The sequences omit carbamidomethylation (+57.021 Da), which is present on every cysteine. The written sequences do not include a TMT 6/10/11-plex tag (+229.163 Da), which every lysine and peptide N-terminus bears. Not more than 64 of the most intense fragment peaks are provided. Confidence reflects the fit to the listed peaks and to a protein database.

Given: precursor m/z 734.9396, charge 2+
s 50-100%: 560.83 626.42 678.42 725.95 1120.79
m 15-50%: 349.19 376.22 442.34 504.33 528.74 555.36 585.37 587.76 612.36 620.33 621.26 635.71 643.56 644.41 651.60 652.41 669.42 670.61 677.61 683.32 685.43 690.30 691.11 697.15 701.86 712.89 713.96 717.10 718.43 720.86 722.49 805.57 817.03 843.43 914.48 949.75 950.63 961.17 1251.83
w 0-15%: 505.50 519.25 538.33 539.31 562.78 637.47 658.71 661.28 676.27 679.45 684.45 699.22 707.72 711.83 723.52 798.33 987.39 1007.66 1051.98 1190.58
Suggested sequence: LVLAGGPLGIMQA
Certainty: 0.99
Modified residues: only the fixed ones | Formula: C64[13C]4H118N15[15N]O17S | Theoretical neutral mass: 1467.8686 Da | Mass error: -2.7 ppm | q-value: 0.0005 | Protein match: Isovaleryl-CoA dehydrogenase, mitochondrial (Ivd, P12007) | Measured neutral mass: 1467.865 Da | Termini: one end was not made by the enzyme
Annotated peaks: 349.19 y3, 442.34 b2, 519.25 y5, 555.36 b3, 626.42 b4, 683.32 b5, 722.49 b6-H2O, 725.95 precursor-H2O++, 843.43 y9, 914.48 y10, 950.63 b8, 1007.66 b9, 1120.79 b10, 1251.83 b11

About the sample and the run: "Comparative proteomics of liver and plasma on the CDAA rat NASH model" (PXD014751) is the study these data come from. Biological source: Rattus norvegicus. The sample: strain: Han Wistar (RjHan:WI); time: 12 weeks on diet; diet: CDAA and CSAA animals mixed in one TMT plex. Protease for the digest: trypsin. Instrument used: Orbitrap Fusion Lumos. Fragmentation used: CID. MS2 resolution: low (0.5 m/z tolerance).